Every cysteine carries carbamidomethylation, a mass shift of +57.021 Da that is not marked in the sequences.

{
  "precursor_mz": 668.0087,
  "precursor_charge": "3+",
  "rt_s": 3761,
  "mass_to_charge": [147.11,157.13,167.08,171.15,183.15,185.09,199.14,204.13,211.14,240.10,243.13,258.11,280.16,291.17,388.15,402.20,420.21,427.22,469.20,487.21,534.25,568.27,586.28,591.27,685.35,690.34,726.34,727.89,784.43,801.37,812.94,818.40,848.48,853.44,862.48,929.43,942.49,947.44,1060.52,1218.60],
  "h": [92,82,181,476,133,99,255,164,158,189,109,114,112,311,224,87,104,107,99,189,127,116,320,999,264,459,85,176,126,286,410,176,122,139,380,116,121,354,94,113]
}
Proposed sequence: VVSGQDVVSAIEQVGNESGK (confidence 99%)
Calculated monoisotopic mass: 2001.0015 Da
Precursor mass error: +1.4 ppm
Explained intensity: 70%
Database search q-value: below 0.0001
From protein: Peptidyl-prolyl cis-trans isomerase (PHATRDRAFT_18274, B7FSV6)
Protein's organism: Phaeodactylum tricornutum
Neutral mass: 2001.004 Da
Stretches of unproven order: S3-D6, S9-A10
Identified fragments:
* 147.11 = y1
* 171.15 = a2
* 199.14 = b2
* 204.13 = y2
* 240.10 = internal EQ-H2O
* 243.13 = internal IE
* 258.11 = internal EQ
* 291.17 = y3
* 388.15 = internal SGQD
* 402.20 = y4-H2O
* 420.21 = y4
* 534.25 = y5
* 568.27 = b6-H2O
* 586.28 = b6
* 591.27 = y6
* 685.35 = b7
* 690.34 = y7
* 801.37 = y8-NH3
* 818.40 = y8
* 853.44 = b9-H2O
* 929.43 = y9-H2O
* 942.49 = b10
* 947.44 = y9
* 1060.52 = y10
* 1218.60 = y12

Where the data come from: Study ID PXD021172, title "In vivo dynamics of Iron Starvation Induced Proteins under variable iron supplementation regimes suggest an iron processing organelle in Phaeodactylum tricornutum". Taxon: Phaeodactylum tricornutum. Sample details: material: cells. The protease here was trypsin. Measured on Q Exactive Plus.